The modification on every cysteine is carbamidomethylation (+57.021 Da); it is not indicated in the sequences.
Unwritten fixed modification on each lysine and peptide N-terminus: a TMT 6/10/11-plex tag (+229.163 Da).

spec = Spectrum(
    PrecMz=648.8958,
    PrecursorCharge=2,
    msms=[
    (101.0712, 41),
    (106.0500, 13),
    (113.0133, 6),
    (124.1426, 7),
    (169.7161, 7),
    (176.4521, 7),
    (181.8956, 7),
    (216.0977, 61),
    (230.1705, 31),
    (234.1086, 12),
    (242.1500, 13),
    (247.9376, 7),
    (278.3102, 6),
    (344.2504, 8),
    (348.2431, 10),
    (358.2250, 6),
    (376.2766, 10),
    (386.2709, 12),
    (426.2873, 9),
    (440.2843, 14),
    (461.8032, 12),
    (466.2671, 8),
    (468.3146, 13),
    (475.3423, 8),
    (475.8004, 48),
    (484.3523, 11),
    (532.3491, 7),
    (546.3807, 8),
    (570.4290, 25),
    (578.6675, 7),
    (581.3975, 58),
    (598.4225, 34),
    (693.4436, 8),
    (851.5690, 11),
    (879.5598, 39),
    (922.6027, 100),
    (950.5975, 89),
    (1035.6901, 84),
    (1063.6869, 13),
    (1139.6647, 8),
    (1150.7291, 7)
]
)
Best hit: RVLPPSALQS
Confidence in the match: 0.99
Modified residues: only the fixed ones | Monoisotopic mass: 1295.7764 Da | Mass error: +0.5 ppm | Explained intensity: 82% | Backbone bonds with an ion: 6 of 9 | Protein match: Aurora kinase B (AURKB, Q96GD4) | Location: 333-342 | Species: Homo sapiens | Measured neutral mass: 1295.777 Da | Peptide ends: one end was not made by the enzyme
Interpreted peaks: 106.0500 is y1 +S | 234.1086 is y2 +Q | 386.2709 is b1 +R | 598.4225 is b3 +VL | 879.5598 is b6 +PPS | 440.2843 is b6^2 | 950.5975 is b7 +A | 475.8004 is b7^2 | 1063.6869 is b8 +L | 532.3491 is b8^2 | 216.0977 is y2-H2O | 468.3146 is b2-NH3 | 581.3975 is b3-NH3 | 570.4290 is a3 | 851.5690 is a6 | 922.6027 is a7 | 1035.6901 is a8 | 242.1500 is internal LQ | 466.2671 is internal PPSAL | 101.0712 is immonium Q | 230.1705 is cleaved tag

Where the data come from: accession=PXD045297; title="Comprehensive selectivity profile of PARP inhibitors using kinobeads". Taxonomy: Homo sapiens. Sample details: material: lysate mix of HEK293, K-562, HepG2 cells and placenta; method: kinobeads pull-down, TMT labelled. The peptides result from digestion with trypsin.